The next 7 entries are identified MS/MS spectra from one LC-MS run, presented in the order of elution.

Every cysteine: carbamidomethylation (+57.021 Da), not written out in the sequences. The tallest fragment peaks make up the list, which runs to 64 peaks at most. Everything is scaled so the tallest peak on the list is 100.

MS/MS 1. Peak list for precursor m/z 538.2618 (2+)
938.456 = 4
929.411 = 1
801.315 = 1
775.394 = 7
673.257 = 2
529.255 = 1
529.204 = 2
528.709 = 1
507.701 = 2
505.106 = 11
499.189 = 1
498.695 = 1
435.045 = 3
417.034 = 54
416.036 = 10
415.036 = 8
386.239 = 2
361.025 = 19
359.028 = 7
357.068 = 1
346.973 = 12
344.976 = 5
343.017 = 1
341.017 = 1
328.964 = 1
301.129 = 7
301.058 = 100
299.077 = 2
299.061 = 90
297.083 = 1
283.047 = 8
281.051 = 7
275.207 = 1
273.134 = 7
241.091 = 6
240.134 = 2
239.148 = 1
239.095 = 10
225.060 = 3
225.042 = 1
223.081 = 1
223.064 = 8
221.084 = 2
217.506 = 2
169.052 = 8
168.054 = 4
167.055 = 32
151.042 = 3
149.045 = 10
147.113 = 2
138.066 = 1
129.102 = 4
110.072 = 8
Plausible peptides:
1) HYGAEDQKK: strong, 90%
Precursor mass error: -0.3 ppm | Organism: Phaffia rhodozyma | Neutral mass: 1074.509 Da | Order taken from the database: G3-D6
Peak assignments:
938.456 = 4 <y(8)>
929.411 = 1 <b(8)>
801.315 = 1 <b(7)>
775.394 = 7 <y(7)>
673.257 = 2 <b(6)>
529.255 = 1 <precursor-H2O++>
529.204 = 2 <unknown>
528.709 = 1 <unknown>
507.701 = 2 <unknown>
505.106 = 11 <unknown>
499.189 = 1 <unknown>
498.695 = 1 <unknown>
435.045 = 3 <unknown>
417.034 = 54 <unknown>
416.036 = 10 <unknown>
415.036 = 8 <unknown>
386.239 = 2 <y(3)-NH3>
361.025 = 19 <unknown>
359.028 = 7 <unknown>
357.068 = 1 <unknown>
346.973 = 12 <unknown>
344.976 = 5 <unknown>
343.017 = 1 <unknown>
341.017 = 1 <unknown>
328.964 = 1 <unknown>
301.129 = 7 <b(2)>
301.058 = 100 <unknown>
299.077 = 2 <unknown>
299.061 = 90 <unknown>
297.083 = 1 <unknown>
283.047 = 8 <unknown>
281.051 = 7 <unknown>
275.207 = 1 <y(2)>
273.134 = 7 <a(2)>
241.091 = 6 <unknown>
240.134 = 2 <unknown>
239.148 = 1 <unknown>
239.095 = 10 <unknown>
225.060 = 3 <unknown>
225.042 = 1 <unknown>
223.081 = 1 <unknown>
223.064 = 8 <unknown>
221.084 = 2 <unknown>
217.506 = 2 <unknown>
169.052 = 8 <unknown>
168.054 = 4 <unknown>
167.055 = 32 <unknown>
151.042 = 3 <unknown>
149.045 = 10 <unknown>
147.113 = 2 <y(1)>
138.066 = 1 <unknown>
129.102 = 4 <y(1)-H2O>
110.072 = 8 <Imm-H>

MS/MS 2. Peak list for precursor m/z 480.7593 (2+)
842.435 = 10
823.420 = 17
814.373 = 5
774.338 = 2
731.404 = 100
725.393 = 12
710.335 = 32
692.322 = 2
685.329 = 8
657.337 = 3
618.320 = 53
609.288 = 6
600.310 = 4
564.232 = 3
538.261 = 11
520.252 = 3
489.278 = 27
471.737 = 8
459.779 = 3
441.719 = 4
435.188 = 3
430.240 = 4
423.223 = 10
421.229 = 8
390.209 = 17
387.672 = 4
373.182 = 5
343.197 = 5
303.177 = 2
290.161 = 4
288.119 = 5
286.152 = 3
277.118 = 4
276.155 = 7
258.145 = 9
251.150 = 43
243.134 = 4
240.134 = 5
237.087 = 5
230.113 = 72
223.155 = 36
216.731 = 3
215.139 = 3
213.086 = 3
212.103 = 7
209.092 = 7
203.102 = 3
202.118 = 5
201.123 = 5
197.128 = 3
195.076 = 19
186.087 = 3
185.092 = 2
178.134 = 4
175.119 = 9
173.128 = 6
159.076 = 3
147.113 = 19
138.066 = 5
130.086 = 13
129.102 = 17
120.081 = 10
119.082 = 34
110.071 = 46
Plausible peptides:
1) TQIEVSQR: very strong, 99%
Precursor mass error: +0.5 ppm | Organism: Phaffia rhodozyma | Neutral mass: 959.504 Da | Order taken from the database: T1-Q2
Peak assignments:
842.435 = 10 <y(7)-NH3>
823.420 = 17 <unknown>
814.373 = 5 <unknown>
774.338 = 2 <unknown>
731.404 = 100 <y(6)>
725.393 = 12 <unknown>
710.335 = 32 <unknown>
692.322 = 2 <unknown>
685.329 = 8 <unknown>
657.337 = 3 <unknown>
618.320 = 53 <y(5)>
609.288 = 6 <unknown>
600.310 = 4 <y(5)-H2O>
564.232 = 3 <unknown>
538.261 = 11 <unknown>
520.252 = 3 <unknown>
489.278 = 27 <y(4)>
471.737 = 8 <unknown>
459.779 = 3 <unknown>
441.719 = 4 <unknown>
435.188 = 3 <unknown>
430.240 = 4 <unknown>
423.223 = 10 <unknown>
421.229 = 8 <y(7)-H2O++>
390.209 = 17 <y(3)>
387.672 = 4 <unknown>
373.182 = 5 <y(3)-NH3>
343.197 = 5 <b(3)>
303.177 = 2 <y(2)>
290.161 = 4 <unknown>
288.119 = 5 <unknown>
286.152 = 3 <y(2)-NH3>
277.118 = 4 <unknown>
276.155 = 7 <unknown>
258.145 = 9 <unknown>
251.150 = 43 <unknown>
243.134 = 4 <int(IE)>
240.134 = 5 <unknown>
237.087 = 5 <unknown>
230.113 = 72 <b(2)>
223.155 = 36 <unknown>
216.731 = 3 <unknown>
215.139 = 3 <int(IE-CO)>
213.086 = 3 <b(2)-NH3>
212.103 = 7 <b(2)-H2O>
209.092 = 7 <unknown>
203.102 = 3 <unknown>
202.118 = 5 <a(2)>
201.123 = 5 <unknown>
197.128 = 3 <unknown>
195.076 = 19 <unknown>
186.087 = 3 <unknown>
185.092 = 2 <unknown>
178.134 = 4 <unknown>
175.119 = 9 <y(1)>
173.128 = 6 <unknown>
159.076 = 3 <unknown>
147.113 = 19 <unknown>
138.066 = 5 <unknown>
130.086 = 13 <unknown>
129.102 = 17 <unknown>
120.081 = 10 <unknown>
119.082 = 34 <unknown>
110.071 = 46 <unknown>
Probably co-isolated: HLTGEFEK, 2+, precursor 480.74. Ions: y(1) (147.113); b(2) (251.150); y(2) (276.155); y(3) (423.223); b(5) (538.261); y(5) (609.288); b(6) (685.329); y(6) (710.335); b(7) (814.373); y(7) (823.420)

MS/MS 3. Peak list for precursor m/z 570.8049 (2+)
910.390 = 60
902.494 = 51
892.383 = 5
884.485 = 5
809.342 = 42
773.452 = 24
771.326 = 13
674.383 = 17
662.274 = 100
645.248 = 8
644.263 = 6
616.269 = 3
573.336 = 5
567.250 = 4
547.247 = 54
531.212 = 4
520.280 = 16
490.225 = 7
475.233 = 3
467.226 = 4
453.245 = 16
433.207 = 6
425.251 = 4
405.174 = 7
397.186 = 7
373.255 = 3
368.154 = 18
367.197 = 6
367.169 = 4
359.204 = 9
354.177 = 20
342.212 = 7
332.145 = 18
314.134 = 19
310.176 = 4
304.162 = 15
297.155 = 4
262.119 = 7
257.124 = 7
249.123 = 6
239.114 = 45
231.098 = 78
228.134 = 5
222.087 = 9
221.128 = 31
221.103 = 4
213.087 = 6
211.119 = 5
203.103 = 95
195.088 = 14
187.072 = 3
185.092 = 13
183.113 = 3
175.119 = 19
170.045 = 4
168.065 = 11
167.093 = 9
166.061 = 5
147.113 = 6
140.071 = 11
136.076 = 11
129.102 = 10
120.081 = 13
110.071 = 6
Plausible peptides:
1) THEVTAEVVR: very strong, 99%
Precursor mass error: +1.5 ppm | Organism: Phaffia rhodozyma | Neutral mass: 1139.595 Da | Order taken from the database: A6-E7
Peak assignments:
910.390 = 60 <unknown>
902.494 = 51 <y(8)>
892.383 = 5 <unknown>
884.485 = 5 <y(8)-H2O>
809.342 = 42 <unknown>
773.452 = 24 <y(7)>
771.326 = 13 <unknown>
674.383 = 17 <y(6)>
662.274 = 100 <unknown>
645.248 = 8 <unknown>
644.263 = 6 <unknown>
616.269 = 3 <unknown>
573.336 = 5 <y(5)>
567.250 = 4 <unknown>
547.247 = 54 <unknown>
531.212 = 4 <unknown>
520.280 = 16 <y(9)++>
490.225 = 7 <unknown>
475.233 = 3 <unknown>
467.226 = 4 <b(4)>
453.245 = 16 <unknown>
433.207 = 6 <unknown>
425.251 = 4 <unknown>
405.174 = 7 <unknown>
397.186 = 7 <unknown>
373.255 = 3 <y(3)>
368.154 = 18 <b(3)>
367.197 = 6 <unknown>
367.169 = 4 <unknown>
359.204 = 9 <unknown>
354.177 = 20 <unknown>
342.212 = 7 <unknown>
332.145 = 18 <unknown>
314.134 = 19 <unknown>
310.176 = 4 <unknown>
304.162 = 15 <unknown>
297.155 = 4 <unknown>
262.119 = 7 <unknown>
257.124 = 7 <unknown>
249.123 = 6 <unknown>
239.114 = 45 <b(2)>
231.098 = 78 <unknown>
228.134 = 5 <unknown>
222.087 = 9 <unknown>
221.128 = 31 <unknown>
221.103 = 4 <b(2)-H2O>
213.087 = 6 <unknown>
211.119 = 5 <a(2)>
203.103 = 95 <unknown>
195.088 = 14 <unknown>
187.072 = 3 <unknown>
185.092 = 13 <unknown>
183.113 = 3 <unknown>
175.119 = 19 <y(1)>
170.045 = 4 <unknown>
168.065 = 11 <unknown>
167.093 = 9 <unknown>
166.061 = 5 <unknown>
147.113 = 6 <unknown>
140.071 = 11 <unknown>
136.076 = 11 <unknown>
129.102 = 10 <unknown>
120.081 = 13 <unknown>
110.071 = 6 <Imm-H>

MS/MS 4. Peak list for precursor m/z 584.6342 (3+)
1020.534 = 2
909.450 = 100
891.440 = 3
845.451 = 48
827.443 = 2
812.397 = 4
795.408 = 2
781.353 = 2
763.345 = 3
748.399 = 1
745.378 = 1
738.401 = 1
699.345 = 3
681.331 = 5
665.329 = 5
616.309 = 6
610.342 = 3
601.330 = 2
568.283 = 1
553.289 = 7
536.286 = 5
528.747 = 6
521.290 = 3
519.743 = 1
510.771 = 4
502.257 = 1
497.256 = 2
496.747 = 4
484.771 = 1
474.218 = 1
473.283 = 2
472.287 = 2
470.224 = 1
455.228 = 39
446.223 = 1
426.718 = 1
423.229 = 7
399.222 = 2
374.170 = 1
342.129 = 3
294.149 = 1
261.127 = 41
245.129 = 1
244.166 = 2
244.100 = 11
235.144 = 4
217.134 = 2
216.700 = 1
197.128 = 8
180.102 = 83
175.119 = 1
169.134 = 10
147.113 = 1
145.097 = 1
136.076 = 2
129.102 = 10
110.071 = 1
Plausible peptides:
1) YVKPEDPNAQHANLR: strong, 90%
Precursor mass error: +3.2 ppm | Organism: Phaffia rhodozyma | Neutral mass: 1750.881 Da | Order taken from the database: Y1-V2, P4-E5, P7-A9, A12-L14
Peak assignments:
1020.534 = 2 <y(9)>
909.450 = 100 <unknown>
891.440 = 3 <unknown>
845.451 = 48 <unknown>
827.443 = 2 <unknown>
812.397 = 4 <unknown>
795.408 = 2 <unknown>
781.353 = 2 <unknown>
763.345 = 3 <unknown>
748.399 = 1 <unknown>
745.378 = 1 <y(13)++>
738.401 = 1 <y(6)>
699.345 = 3 <unknown>
681.331 = 5 <y(12)++>
665.329 = 5 <unknown>
616.309 = 6 <unknown>
610.342 = 3 <y(5)>
601.330 = 2 <unknown>
568.283 = 1 <y(10)++>
553.289 = 7 <unknown>
536.286 = 5 <unknown>
528.747 = 6 <unknown>
521.290 = 3 <unknown>
519.743 = 1 <unknown>
510.771 = 4 <y(9)++>
502.257 = 1 <y(9)-NH3++>
497.256 = 2 <y(13)+++>
496.747 = 4 <unknown>
484.771 = 1 <unknown>
474.218 = 1 <unknown>
473.283 = 2 <y(4)>
472.287 = 2 <unknown>
470.224 = 1 <unknown>
455.228 = 39 <unknown>
446.223 = 1 <unknown>
426.718 = 1 <unknown>
423.229 = 7 <unknown>
399.222 = 2 <unknown>
374.170 = 1 <unknown>
342.129 = 3 <unknown>
294.149 = 1 <unknown>
261.127 = 41 <unknown>
245.129 = 1 <b(2)-H2O>
244.166 = 2 <unknown>
244.100 = 11 <unknown>
235.144 = 4 <a(2)>
217.134 = 2 <unknown>
216.700 = 1 <unknown>
197.128 = 8 <unknown>
180.102 = 83 <unknown>
175.119 = 1 <y(1)>
169.134 = 10 <unknown>
147.113 = 1 <unknown>
145.097 = 1 <unknown>
136.076 = 2 <Imm-Y>
129.102 = 10 <unknown>
110.071 = 1 <Imm-H>

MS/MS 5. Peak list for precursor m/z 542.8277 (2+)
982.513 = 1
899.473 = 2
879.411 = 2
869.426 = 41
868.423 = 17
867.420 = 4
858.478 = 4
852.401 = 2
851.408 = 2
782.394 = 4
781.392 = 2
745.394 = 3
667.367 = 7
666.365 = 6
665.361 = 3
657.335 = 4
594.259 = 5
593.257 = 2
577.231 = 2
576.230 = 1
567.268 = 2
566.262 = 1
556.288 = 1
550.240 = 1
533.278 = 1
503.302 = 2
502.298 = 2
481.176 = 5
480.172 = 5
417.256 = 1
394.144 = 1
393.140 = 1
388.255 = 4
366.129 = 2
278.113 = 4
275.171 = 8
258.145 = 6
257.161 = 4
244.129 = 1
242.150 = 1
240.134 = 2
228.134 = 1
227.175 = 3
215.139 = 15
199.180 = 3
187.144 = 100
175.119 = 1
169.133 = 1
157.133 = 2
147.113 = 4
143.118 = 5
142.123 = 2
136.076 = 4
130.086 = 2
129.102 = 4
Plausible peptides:
1) ILLGGVDK(+114.04)R: strong, 90%
Precursor mass error: +0.7 ppm | Organism: Phaffia rhodozyma | Neutral mass: 1083.641 Da | Order taken from the database: G4-D7
Peak assignments:
982.513 = 1 <unknown>
899.473 = 2 <unknown>
879.411 = 2 <unknown>
869.426 = 41 <unknown>
868.423 = 17 <unknown>
867.420 = 4 <unknown>
858.478 = 4 <y(7)>
852.401 = 2 <unknown>
851.408 = 2 <unknown>
782.394 = 4 <unknown>
781.392 = 2 <unknown>
745.394 = 3 <y(6)>
667.367 = 7 <unknown>
666.365 = 6 <unknown>
665.361 = 3 <unknown>
657.335 = 4 <unknown>
594.259 = 5 <unknown>
593.257 = 2 <unknown>
577.231 = 2 <unknown>
576.230 = 1 <unknown>
567.268 = 2 <unknown>
566.262 = 1 <unknown>
556.288 = 1 <unknown>
550.240 = 1 <unknown>
533.278 = 1 <unknown>
503.302 = 2 <unknown>
502.298 = 2 <unknown>
481.176 = 5 <unknown>
480.172 = 5 <unknown>
417.256 = 1 <y(2)>
394.144 = 1 <unknown>
393.140 = 1 <unknown>
388.255 = 4 <unknown>
366.129 = 2 <unknown>
278.113 = 4 <unknown>
275.171 = 8 <unknown>
258.145 = 6 <unknown>
257.161 = 4 <unknown>
244.129 = 1 <unknown>
242.150 = 1 <unknown>
240.134 = 2 <unknown>
228.134 = 1 <unknown>
227.175 = 3 <b(2)>
215.139 = 15 <unknown>
199.180 = 3 <a(2)>
187.144 = 100 <unknown>
175.119 = 1 <y(1)>
169.133 = 1 <unknown>
157.133 = 2 <unknown>
147.113 = 4 <unknown>
143.118 = 5 <unknown>
142.123 = 2 <unknown>
136.076 = 4 <unknown>
130.086 = 2 <unknown>
129.102 = 4 <unknown>

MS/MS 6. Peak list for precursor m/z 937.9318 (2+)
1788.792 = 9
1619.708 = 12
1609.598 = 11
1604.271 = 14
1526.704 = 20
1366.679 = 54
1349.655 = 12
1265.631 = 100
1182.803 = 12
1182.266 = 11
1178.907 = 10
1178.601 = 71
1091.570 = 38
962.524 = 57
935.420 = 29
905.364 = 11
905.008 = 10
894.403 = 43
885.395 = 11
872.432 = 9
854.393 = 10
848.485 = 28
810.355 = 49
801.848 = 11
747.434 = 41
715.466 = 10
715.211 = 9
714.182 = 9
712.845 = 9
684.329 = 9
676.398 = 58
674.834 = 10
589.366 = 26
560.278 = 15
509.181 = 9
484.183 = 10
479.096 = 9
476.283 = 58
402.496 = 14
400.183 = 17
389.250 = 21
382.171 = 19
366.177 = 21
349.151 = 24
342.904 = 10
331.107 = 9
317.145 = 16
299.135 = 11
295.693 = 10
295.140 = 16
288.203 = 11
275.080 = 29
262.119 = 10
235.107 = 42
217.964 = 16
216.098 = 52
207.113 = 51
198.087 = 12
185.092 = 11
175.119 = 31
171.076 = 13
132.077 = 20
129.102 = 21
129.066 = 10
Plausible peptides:
1) SFNCTSSENTASLSTLR: very strong, 99%
Precursor mass error: +0.8 ppm | Organism: Phaffia rhodozyma | Neutral mass: 1873.849 Da | Order taken from the database: S1-F2
Peak assignments:
1788.792 = 9 <unknown>
1619.708 = 12 <unknown>
1609.598 = 11 <unknown>
1604.271 = 14 <unknown>
1526.704 = 20 <y(14)>
1366.679 = 54 <y(13)>
1349.655 = 12 <y(13)-NH3>
1265.631 = 100 <y(12)>
1182.803 = 12 <unknown>
1182.266 = 11 <unknown>
1178.907 = 10 <unknown>
1178.601 = 71 <y(11)>
1091.570 = 38 <y(10)>
962.524 = 57 <y(9)>
935.420 = 29 <unknown>
905.364 = 11 <unknown>
905.008 = 10 <unknown>
894.403 = 43 <unknown>
885.395 = 11 <unknown>
872.432 = 9 <unknown>
854.393 = 10 <unknown>
848.485 = 28 <y(8)>
810.355 = 49 <unknown>
801.848 = 11 <unknown>
747.434 = 41 <y(7)>
715.466 = 10 <unknown>
715.211 = 9 <unknown>
714.182 = 9 <unknown>
712.845 = 9 <unknown>
684.329 = 9 <unknown>
676.398 = 58 <y(6)>
674.834 = 10 <y(13)-H2O++>
589.366 = 26 <y(5)>
560.278 = 15 <unknown>
509.181 = 9 <b(4)>
484.183 = 10 <unknown>
479.096 = 9 <unknown>
476.283 = 58 <y(4)>
402.496 = 14 <unknown>
400.183 = 17 <unknown>
389.250 = 21 <y(3)>
382.171 = 19 <unknown>
366.177 = 21 <unknown>
349.151 = 24 <b(3)>
342.904 = 10 <unknown>
331.107 = 9 <unknown>
317.145 = 16 <unknown>
299.135 = 11 <unknown>
295.693 = 10 <unknown>
295.140 = 16 <unknown>
288.203 = 11 <y(2)>
275.080 = 29 <int(NC)>
262.119 = 10 <int(FN)>
235.107 = 42 <b(2)>
217.964 = 16 <unknown>
216.098 = 52 <unknown>
207.113 = 51 <a(2)>
198.087 = 12 <unknown>
185.092 = 11 <unknown>
175.119 = 31 <y(1)>
171.076 = 13 <unknown>
132.077 = 20 <unknown>
129.102 = 21 <unknown>
129.066 = 10 <unknown>
Probably co-isolated: TNTTGSAYLDPAPGHTYEPYDNAGGNK, 3+, precursor 937.76. Ions: b(2) (216.098); b(3) (317.145); y(6) (560.278); y(9) (935.420); y(15) (1619.708)

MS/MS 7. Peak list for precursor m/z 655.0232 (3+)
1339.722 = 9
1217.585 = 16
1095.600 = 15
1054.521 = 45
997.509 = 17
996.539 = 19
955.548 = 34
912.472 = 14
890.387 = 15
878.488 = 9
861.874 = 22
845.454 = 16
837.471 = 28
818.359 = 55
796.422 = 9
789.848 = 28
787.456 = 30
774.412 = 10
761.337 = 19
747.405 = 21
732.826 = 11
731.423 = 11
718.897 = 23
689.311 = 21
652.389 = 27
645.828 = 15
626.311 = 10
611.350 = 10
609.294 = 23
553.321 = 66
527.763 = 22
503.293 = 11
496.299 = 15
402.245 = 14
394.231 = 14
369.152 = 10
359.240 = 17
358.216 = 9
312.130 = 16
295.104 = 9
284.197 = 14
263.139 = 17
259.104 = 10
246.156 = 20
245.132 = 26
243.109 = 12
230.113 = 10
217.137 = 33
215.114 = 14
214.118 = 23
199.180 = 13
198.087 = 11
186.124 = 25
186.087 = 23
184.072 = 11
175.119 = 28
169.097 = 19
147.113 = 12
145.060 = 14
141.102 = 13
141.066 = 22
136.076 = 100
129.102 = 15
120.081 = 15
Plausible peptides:
1) AK(+114.04)PSLYAYPAPTVIETK: strong, 90%
Precursor mass error: +0.8 ppm | Organism: Phaffia rhodozyma | Neutral mass: 1962.048 Da | Order taken from the database: A1-L5, P9-A10, P11-T16
Peak assignments:
1339.722 = 9 <unknown>
1217.585 = 16 <unknown>
1095.600 = 15 <unknown>
1054.521 = 45 <unknown>
997.509 = 17 <unknown>
996.539 = 19 <unknown>
955.548 = 34 <y(9)>
912.472 = 14 <unknown>
890.387 = 15 <unknown>
878.488 = 9 <unknown>
861.874 = 22 <unknown>
845.454 = 16 <b(7)>
837.471 = 28 <unknown>
818.359 = 55 <unknown>
796.422 = 9 <unknown>
789.848 = 28 <unknown>
787.456 = 30 <y(7)>
774.412 = 10 <b(6)>
761.337 = 19 <unknown>
747.405 = 21 <unknown>
732.826 = 11 <unknown>
731.423 = 11 <unknown>
718.897 = 23 <unknown>
689.311 = 21 <unknown>
652.389 = 27 <unknown>
645.828 = 15 <unknown>
626.311 = 10 <unknown>
611.350 = 10 <b(5)>
609.294 = 23 <unknown>
553.321 = 66 <unknown>
527.763 = 22 <unknown>
503.293 = 11 <unknown>
496.299 = 15 <unknown>
402.245 = 14 <unknown>
394.231 = 14 <y(7)++>
369.152 = 10 <unknown>
359.240 = 17 <unknown>
358.216 = 9 <unknown>
312.130 = 16 <unknown>
295.104 = 9 <unknown>
284.197 = 14 <unknown>
263.139 = 17 <unknown>
259.104 = 10 <unknown>
246.156 = 20 <unknown>
245.132 = 26 <unknown>
243.109 = 12 <unknown>
230.113 = 10 <unknown>
217.137 = 33 <unknown>
215.114 = 14 <unknown>
214.118 = 23 <unknown>
199.180 = 13 <unknown>
198.087 = 11 <unknown>
186.124 = 25 <unknown>
186.087 = 23 <unknown>
184.072 = 11 <unknown>
175.119 = 28 <unknown>
169.097 = 19 <unknown>
147.113 = 12 <y(1)>
145.060 = 14 <unknown>
141.102 = 13 <unknown>
141.066 = 22 <unknown>
136.076 = 100 <Imm-Y>
129.102 = 15 <y(1)-H2O>
120.081 = 15 <unknown>
Probably co-isolated: GGAGSGGGSCYGCGQVGHLAR, 3+, precursor 655.62. Ions: y(1) (175.119); b(3) (186.087); b(4) (243.109); y(2) (246.156); y(3) (359.240); y(4) (496.299); y(5) (553.321); y(6) (652.389); y(8) (837.471); y(10) (1054.521); y(11) (1217.585)

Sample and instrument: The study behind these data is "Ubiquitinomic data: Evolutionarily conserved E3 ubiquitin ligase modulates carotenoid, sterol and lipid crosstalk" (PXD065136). Sample source (organism): Phaffia rhodozyma. Proteins were extracted from 12 h cultures in urea buffer, alkylated with iodoacetamide, digested with trypsin and desalted on C18. K-ε-GG peptides were enriched by antibody. Analysis used nanoLC C18 on a Q Exactive HF-X in positive mode, DDA top20 with HCD. Experimental condition: strain: CBS 6938; genotype: wild type; material: cells; time: 12 h culture; extract: K-ε-GG ubiquitin remnant peptide enrichment. Digested with trypsin. For these measurements the instrument was Q Exactive HF-X and fragmentation was done by HCD.